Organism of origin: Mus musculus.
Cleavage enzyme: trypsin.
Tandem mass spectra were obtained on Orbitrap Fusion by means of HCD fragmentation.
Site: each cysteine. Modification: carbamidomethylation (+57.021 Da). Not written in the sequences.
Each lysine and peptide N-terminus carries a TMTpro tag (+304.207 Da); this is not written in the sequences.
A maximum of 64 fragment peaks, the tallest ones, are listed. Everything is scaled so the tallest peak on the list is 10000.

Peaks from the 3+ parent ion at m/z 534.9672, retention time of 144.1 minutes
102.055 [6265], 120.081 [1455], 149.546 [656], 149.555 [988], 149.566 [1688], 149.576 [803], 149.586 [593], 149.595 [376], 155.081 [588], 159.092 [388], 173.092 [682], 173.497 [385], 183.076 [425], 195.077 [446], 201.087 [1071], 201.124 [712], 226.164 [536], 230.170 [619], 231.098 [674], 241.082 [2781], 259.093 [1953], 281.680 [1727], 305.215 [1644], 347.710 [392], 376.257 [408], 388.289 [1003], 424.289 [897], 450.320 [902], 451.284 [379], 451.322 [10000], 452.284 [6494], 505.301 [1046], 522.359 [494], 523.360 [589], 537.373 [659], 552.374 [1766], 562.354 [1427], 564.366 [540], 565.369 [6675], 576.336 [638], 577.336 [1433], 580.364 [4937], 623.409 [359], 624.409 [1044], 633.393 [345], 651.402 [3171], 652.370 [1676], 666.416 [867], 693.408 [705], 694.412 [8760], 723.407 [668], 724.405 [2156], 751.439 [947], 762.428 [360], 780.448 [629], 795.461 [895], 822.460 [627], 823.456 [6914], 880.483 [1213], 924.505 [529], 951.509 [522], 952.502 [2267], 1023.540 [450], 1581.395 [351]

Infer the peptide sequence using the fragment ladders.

The precursor appears at m/z 534.9672 with charge 3+; its neutral mass is 1601.880 Da.

The y series goes from the C-terminus, and its starting value is water plus a proton (19.018):
y1 451.322: +432.304 = K(+304.21)
y2 580.364: +129.042 = E
y3 651.402: +71.038 = A
y4 780.448: +129.046 = E
Delta (MH+ - last y): 822.44 = an open gap

The b-ion series, read from the N-terminus, with a start of 1.007 (one proton):
b1 452.284: +451.277 = F with the terminal +304.21
b2 565.369: +113.085 = L/I
b3 694.412: +129.043 = E
b4 823.456: +129.044 = E
b5 952.502: +129.046 = E
b6 1023.540: +71.038 = A
Interval from the last b ion to the full peptide (MH+ less H2O): 561.34 = a mass that would fit E + K(+304.21)

The spectrum is assigned to FLEEEAEK, calculated mass 1601.880 Da. The masses do not tell L from I, so that choice is not read from the ladders.

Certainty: 0.99
Peaks accounted for:
* 451.322 = y_1
* 694.412 = b_3
* 823.456 = b_4
* 565.369 = b_2
* 452.284 = b_1
* 102.055 = imm E
* 580.364 = y_2
* 651.402 = y_3
* 241.082 = internal EE-H2O
* 952.502 = b_5
* 259.093 = internal EE
* 281.680 = y_2-H2O++
* 305.215 = tag ion
* 120.081 = imm F
* 562.354 = y_2-H2O
* 201.087 = internal EA
* 424.289 = a_1
* 795.461 = a_4
* 666.416 = a_3
* 173.092 = internal EA-CO
* 231.098 = internal EE-CO
* 537.373 = a_2
* 780.448 = y_4
* 226.164 = y_1++
* 924.505 = a_5
* 1023.540 = b_6
* 183.076 = internal EA-H2O
* 762.428 = y_4-H2O
* 633.393 = y_3-H2O